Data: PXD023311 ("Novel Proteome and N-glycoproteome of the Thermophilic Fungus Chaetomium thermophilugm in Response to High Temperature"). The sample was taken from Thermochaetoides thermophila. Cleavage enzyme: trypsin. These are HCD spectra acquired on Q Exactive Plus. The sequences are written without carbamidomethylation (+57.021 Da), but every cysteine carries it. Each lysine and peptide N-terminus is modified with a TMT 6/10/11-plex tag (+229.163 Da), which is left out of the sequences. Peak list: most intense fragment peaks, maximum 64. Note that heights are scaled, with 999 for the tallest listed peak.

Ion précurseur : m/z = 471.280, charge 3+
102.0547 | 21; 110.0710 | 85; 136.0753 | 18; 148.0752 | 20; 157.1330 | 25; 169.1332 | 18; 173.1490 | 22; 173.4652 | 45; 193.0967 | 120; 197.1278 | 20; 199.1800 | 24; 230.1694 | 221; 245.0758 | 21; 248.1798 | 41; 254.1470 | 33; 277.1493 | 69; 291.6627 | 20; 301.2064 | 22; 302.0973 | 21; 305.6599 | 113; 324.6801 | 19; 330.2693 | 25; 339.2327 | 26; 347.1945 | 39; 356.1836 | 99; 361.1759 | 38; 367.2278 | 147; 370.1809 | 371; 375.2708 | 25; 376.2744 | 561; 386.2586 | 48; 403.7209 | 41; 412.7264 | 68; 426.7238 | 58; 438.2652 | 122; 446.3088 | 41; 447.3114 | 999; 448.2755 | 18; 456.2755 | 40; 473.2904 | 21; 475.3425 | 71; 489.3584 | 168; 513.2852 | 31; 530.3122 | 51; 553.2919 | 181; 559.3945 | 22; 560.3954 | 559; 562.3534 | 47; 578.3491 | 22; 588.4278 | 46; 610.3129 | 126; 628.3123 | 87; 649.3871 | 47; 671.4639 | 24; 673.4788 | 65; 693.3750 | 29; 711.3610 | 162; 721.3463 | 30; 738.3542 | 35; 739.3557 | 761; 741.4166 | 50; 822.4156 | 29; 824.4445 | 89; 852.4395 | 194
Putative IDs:
- HAN[+0.9840]GEILAK	confident
Mods: deamidation on N3
Chemical formula: C57[13C]8H108N14[15N]2O18
Calculated monoisotopic mass: 1410.8237 Da
Matched intensity: 75%
Backbone bonds with an ion: 8 of 8
From protein: MMS19 nucleotide excision repair protein (CTHT_0009200, G0S092)
Location: 1008-1016
Precursor neutral mass: 1410.818 Da
Peak annotations:
376.2744,y1 +K
447.3114,y2 +A
560.3954,y3 +L
673.4788,y4 +I
367.2278,b1 +H
438.2652,b2 +A
553.2919,b3 +N[+0.9840]
277.1493,b3 2+
610.3129,b4 +G
305.6599,b4 2+
739.3557,b5 +E
370.1809,b5 2+
852.4395,b6 +I
426.7238,b6 2+
721.3463,b5-H2O
361.1759,b5-H2O 2+
339.2327,a1
711.3610,a5
824.4445,a6
302.0973,internal-N[+0.9840]GE
102.0547,immonium E
110.0710,immonium H
230.1694,tag ion